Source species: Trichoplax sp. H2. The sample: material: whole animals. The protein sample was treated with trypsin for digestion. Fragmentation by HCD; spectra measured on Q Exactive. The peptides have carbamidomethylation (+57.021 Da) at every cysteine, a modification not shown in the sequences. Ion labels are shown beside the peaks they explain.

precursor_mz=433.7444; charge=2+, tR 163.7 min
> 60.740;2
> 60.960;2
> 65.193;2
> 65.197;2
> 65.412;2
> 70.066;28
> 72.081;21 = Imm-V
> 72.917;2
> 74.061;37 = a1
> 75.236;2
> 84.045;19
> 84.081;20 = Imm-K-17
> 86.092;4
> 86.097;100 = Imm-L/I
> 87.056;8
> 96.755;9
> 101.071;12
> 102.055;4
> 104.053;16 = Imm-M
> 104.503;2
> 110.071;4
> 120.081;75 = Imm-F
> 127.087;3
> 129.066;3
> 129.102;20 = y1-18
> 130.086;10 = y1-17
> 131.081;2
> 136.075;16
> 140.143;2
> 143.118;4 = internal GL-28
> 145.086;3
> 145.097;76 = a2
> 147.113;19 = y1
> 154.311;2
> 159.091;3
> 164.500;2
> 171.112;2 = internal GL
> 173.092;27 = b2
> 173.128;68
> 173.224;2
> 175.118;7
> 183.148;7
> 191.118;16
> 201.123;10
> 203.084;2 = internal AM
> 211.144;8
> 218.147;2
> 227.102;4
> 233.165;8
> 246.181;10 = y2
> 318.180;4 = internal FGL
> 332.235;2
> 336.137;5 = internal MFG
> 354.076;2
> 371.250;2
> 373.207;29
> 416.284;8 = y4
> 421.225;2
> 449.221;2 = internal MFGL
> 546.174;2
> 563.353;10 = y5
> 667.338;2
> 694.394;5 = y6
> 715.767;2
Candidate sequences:
#1 TAMFGLVK - very high
PTMs: none; Chemical formula: C40H67N9O10S; Monoisotopic mass: 865.4732 Da; Error: +1.3 ppm; Share of listed intensity explained: 60%; Bonds covered: 5 of 7; Order taken from the database: T1-A2, G5-L6